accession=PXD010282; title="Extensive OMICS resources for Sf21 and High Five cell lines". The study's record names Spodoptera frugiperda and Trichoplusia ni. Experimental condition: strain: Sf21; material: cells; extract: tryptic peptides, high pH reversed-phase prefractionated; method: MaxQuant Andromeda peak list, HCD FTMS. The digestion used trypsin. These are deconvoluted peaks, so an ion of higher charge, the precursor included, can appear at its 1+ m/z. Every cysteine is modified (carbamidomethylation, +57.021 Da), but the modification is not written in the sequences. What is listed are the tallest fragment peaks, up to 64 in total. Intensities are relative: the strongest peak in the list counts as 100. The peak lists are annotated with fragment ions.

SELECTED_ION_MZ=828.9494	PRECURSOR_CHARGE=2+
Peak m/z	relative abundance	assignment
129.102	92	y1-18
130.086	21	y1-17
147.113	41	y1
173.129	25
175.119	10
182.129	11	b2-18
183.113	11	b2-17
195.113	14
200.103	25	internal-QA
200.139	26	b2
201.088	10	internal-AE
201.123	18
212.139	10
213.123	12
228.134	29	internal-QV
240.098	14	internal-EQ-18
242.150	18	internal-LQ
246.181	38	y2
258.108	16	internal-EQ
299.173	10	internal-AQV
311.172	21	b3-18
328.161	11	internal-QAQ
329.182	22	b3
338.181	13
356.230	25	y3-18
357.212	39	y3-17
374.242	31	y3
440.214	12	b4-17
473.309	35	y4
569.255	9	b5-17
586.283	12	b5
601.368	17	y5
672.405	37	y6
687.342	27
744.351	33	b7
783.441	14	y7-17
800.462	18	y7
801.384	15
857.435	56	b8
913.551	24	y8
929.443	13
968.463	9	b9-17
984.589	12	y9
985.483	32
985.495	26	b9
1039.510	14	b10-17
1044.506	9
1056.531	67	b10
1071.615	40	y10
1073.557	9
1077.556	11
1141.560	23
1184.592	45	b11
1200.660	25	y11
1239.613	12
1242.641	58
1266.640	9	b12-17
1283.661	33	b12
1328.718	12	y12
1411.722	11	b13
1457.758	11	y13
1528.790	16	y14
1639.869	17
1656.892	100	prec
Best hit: KAEQESALQAQVQVK, confident, 99%
Modified residues: none
Molecular formula: C70H121N21O25
Mass error: -0.0 ppm
Cleavages seen: 14 of 14
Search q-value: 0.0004
Stretches of unproven order: none